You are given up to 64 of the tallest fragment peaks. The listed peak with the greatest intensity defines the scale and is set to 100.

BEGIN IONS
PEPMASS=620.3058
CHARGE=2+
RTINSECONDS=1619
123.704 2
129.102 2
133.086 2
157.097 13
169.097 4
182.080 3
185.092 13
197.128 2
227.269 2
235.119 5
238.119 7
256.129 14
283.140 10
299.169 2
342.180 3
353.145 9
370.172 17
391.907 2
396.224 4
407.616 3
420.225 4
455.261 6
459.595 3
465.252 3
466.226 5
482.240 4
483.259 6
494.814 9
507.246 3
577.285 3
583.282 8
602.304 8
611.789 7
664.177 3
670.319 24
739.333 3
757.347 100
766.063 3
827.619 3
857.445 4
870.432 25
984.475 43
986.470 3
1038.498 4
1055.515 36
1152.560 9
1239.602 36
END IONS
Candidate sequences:
#1 SPANLSSTGSRY | almost certain
Molecular formula: C51H82N16O20; Theoretical neutral mass: 1238.5891 Da; Precursor mass error: +6.4 ppm; Measured neutral mass: 1238.597 Da; Residues whose order the peaks leave open: G9-R11
Labelled peaks:
- 182.080: y1
- 482.240: y4
- 583.282: y5
- 670.319: y6
- 757.347: y7
- 870.432: y8
- 984.475: y9
- 1055.515: y10
- 1152.560: y11
- 185.092: b2
- 256.129: b3
- 370.172: b4
- 483.259: b5
- 739.333: y7-H2O
- 1038.498: y10-NH3
- 238.119: b3-H2O
- 353.145: b4-NH3
- 465.252: b5-H2O
- 466.226: b5-NH3
- 157.097: a2
- 342.180: a4
- 455.261: a5
- 611.789: precursor-NH3++
- 1239.602: precursor
- 169.097: internal PA
- 283.140: internal PAN
- 299.169: internal ANL
- 396.224: internal PANL

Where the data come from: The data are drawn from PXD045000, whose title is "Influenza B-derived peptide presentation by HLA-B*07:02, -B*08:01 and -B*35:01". Taxon: Homo sapiens. Recorded for this sample: strain: C1R.B*35:01; material: B-lymphoblastoid cells; genotype: transfected with HLA-B*35:01; treatment: uninfected; extract: HLA class I peptides immunopurified with W6/32 antibody; fraction: pool 8. Protease treatment was omitted before the peptides were measured. The experiment used Q Exactive as its mass spectrometer.